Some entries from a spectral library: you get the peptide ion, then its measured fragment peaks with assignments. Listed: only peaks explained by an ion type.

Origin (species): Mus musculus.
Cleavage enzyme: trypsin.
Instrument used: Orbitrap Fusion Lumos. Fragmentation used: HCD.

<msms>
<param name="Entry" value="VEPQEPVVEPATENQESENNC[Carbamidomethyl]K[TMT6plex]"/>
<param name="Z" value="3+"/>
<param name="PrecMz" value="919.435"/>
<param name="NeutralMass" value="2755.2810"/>
<mz>141.102 169.097 169.133 197.128 201.123 226.118 229.118 230.170 243.108 252.134 258.108 270.145 296.197 326.171 337.150 355.161 372.151 376.276 399.187 425.239 452.215 454.229 513.232 536.307 551.283 583.272 633.322 641.289 650.350 747.366 764.392 779.393 876.405 893.433 963.439 980.467 1007.503 1091.496 1092.481 1109.508 1220.540 1237.565 1334.588 1351.612 1581.698 1749.788</mz>
<height>6 10 19 15 7 48 12 33 7 9 13 8 11 6 17 100 8 51 7 18 6 6 6 44 14 10 7 10 53 12 40 17 7 24 10 75 6 12 8 37 11 13 9 13 6 7</height>
<assignment>"int. PA-CO" "int. PA" "int. PV-CO" "int. PV" "a2" "int. PQ" "b2" "tag ion" "int. NQ" "int. PAT-H2O" "int. QE" "int. PAT" "int. PVV" "b3" "int. EPQ-H2O" "int. EPQ" "int. ENQ" "y1" "int. EPAT" "int. EPVV" "int. PQEP" "b4" "int. PATEN" "y2" "int. PQEPV" "b5" "y3-NH3" "int. PATENQ" "y3" "y4-NH3" "y4" "b7" "y5-NH3" "y5" "y6-NH3" "y6" "b9" "y7-H2O" "y7-NH3" "y7" "y8-NH3" "y8" "y9-NH3" "y9" "y11" "y13"</assignment>
</msms>
Estimated probability: 99%

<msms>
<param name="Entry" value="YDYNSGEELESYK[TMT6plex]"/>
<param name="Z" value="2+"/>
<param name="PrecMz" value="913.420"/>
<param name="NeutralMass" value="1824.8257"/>
<mz>136.076 187.071 202.082 230.170 241.082 243.134 250.119 251.103 256.093 259.093 261.087 274.104 278.114 279.098 316.114 365.146 376.276 388.147 393.141 403.146 424.151 442.161 480.174 539.340 608.361 626.372 737.403 755.414 868.498 979.530 997.540 1108.571 1126.583 1165.594 1183.604 1252.626 1270.636 1367.653 1384.680</mz>
<height>93 5 12 37 3 3 4 34 3 5 5 5 15 33 5 4 62 3 5 4 3 4 3 46 4 100 20 79 60 16 43 5 16 5 40 6 30 4 9</height>
<assignment>"Imm-Y" "int. GE" "int. NS" "tag ion" "int. EE-H2O" "int. EL" "int. YN-CO" "a2" "int. SGE-H2O" "int. EE" "b2-H2O" "int. SGE" "int. YN" "b2" "int. GEE" "int. YNS" "y1" "int. NSGE" "int. DYN" "int. SGEE" "b3-H2O" "b3" "int. DYNS" "y2" "y3-H2O" "y3" "y4-H2O" "y4" "y5" "y6-H2O" "y6" "y7-H2O" "y7" "y8-H2O" "y8" "y9-H2O" "y9" "y10-NH3" "y10"</assignment>
</msms>
Estimated probability: 99%

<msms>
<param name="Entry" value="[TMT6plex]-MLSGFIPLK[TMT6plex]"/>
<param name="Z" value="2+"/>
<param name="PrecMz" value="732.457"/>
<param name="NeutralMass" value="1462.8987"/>
<mz>120.081 230.170 292.129 333.216 361.211 376.276 405.213 446.300 474.295 489.360 533.332 561.327 568.403 586.413 600.338 618.349 699.497 723.450 737.422 765.417 846.566 850.506 878.501 903.587 975.554 990.618 1060.638 1088.638 1103.703</mz>
<height>4 48 2 13 30 29 2 5 18 6 3 12 1 100 3 21 14 2 32 73 3 12 55 7 3 14 1 4 9</height>
<assignment>"Imm-F" "tag ion" "int. SGF" "a1" "b1" "y1" "int. LSGF" "a2" "b2" "y2" "a3" "b3" "y3-H2O" "y3" "b4-H2O" "b4" "y4" "precursor-H2O++" "a5" "b5" "y5" "a6" "b6" "y6" "b7" "y7" "a8" "b8" "y8"</assignment>
</msms>
Estimated probability: 99%

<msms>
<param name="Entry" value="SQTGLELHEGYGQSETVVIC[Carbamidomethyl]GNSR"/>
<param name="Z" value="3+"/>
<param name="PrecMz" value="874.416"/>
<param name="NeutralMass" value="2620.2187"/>
<mz>133.043 175.119 199.071 216.098 217.082 251.150 272.161 300.119 317.145 380.193 401.203 433.216 576.220 593.247 689.303 706.330 805.399 904.469 995.480 1005.515 1052.497 1134.555 1135.559 1215.567 1221.589 1272.584</mz>
<height>6 20 9 33 6 9 7 12 7 11 7 25 11 71 10 80 100 33 8 41 8 10 13 9 16 11</height>
<assignment>"Imm-C(cam)" "y1" "b2-NH3" "b2" "int. SE" "int. LH" "int. TGL" "b3-NH3" "b3" "int. ELH" "int. TGLE" "y4" "y5-NH3" "y5" "y6-NH3" "y6" "y7" "y8" "b9" "y9" "b10" "y10" "y10 isotope" "b11" "y11" "b12"</assignment>
</msms>
Estimated probability: 99%